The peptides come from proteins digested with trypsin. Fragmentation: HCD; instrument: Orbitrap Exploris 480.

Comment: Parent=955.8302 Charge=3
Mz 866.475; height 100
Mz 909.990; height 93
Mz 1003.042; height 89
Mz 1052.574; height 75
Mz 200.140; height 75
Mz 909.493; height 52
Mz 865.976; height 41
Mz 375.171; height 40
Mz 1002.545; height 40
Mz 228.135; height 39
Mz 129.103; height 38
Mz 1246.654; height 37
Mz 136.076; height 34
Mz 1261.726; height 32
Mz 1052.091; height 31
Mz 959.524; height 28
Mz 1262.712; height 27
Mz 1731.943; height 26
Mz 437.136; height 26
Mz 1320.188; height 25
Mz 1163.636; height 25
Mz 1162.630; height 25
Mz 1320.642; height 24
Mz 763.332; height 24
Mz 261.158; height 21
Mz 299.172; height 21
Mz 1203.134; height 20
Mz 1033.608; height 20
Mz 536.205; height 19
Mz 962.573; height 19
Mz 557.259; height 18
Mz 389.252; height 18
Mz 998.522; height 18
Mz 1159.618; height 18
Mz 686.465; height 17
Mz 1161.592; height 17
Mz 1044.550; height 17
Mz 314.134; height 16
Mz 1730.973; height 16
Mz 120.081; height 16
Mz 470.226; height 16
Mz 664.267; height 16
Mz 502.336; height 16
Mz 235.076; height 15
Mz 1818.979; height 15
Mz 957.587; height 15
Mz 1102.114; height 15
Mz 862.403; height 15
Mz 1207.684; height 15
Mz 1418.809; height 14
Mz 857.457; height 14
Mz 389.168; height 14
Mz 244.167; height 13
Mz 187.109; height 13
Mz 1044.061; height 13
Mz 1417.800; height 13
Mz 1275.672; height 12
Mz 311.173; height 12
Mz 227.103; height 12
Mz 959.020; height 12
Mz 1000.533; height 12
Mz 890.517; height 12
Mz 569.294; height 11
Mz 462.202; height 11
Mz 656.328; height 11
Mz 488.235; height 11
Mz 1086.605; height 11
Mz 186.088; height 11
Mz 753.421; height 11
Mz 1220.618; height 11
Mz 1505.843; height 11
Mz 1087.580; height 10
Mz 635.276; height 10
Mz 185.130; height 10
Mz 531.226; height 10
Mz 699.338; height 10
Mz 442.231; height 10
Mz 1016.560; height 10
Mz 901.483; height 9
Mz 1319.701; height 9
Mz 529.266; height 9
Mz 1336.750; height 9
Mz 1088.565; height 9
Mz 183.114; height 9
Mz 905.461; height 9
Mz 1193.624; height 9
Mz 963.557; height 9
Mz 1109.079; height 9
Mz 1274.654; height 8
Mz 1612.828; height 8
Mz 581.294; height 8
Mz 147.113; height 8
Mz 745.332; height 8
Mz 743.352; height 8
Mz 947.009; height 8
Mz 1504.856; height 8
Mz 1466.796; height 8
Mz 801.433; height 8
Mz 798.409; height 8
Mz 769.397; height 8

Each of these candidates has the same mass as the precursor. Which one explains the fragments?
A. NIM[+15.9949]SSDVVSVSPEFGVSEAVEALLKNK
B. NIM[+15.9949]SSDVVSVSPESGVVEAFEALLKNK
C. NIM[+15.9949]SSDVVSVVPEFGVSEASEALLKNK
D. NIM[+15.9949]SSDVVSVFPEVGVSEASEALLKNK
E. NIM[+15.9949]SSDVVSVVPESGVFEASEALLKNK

The answer is B. The matched b and y ions number 17 for A, 22 for B, 15 for C, 15 for D and 15 for E.

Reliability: firm, 99%
Fragment annotation:
| m/z | ion |
|---|---|
| 120.081 | imm. F |
| 129.103 | y1-18 |
| 147.113 | y1 |
| 200.140 | a2 |
| 228.135 | b2 |
| 261.158 | y2 |
| 311.173 | b3-64 |
| 314.134 | internal SPE |
| 375.171 | b3 |
| 389.168 | internal SSDV |
| 389.252 | y3 |
| 437.136 | internal M[+15.9949]SSD |
| 462.202 | b4 |
| 470.226 | internal PESGV |
| 502.336 | y4 |
| 531.226 | b5-18 |
| 569.294 | internal PESGVV |
| 664.267 | b6 |
| 686.465 | y6 |
| 699.338 | b7-64 |
| 745.332 | b7-18 |
| 763.332 | b7 |
| 798.409 | b8-64 |
| 857.457 | y16-17^2+ |
| 862.403 | b8 |
| 865.976 | y16^2+ |
| 909.493 | y17^2+ |
| 909.990 | y17^2+ M+1 |
| 959.020 | y18^2+ |
| 962.573 | y8 |
| 1002.545 | y19^2+ |
| 1003.042 | y19^2+ M+1 |
| 1033.608 | y9 |
| 1052.091 | y20^2+ |
| 1162.630 | y10 |
| 1163.636 | y10 M+1 |
| 1193.624 | y23-18^2+ |
| 1261.726 | y11 |
| 1417.800 | y13 |
| 1418.809 | y13 M+1 |
| 1504.856 | y14 |
| 1730.973 | y16 |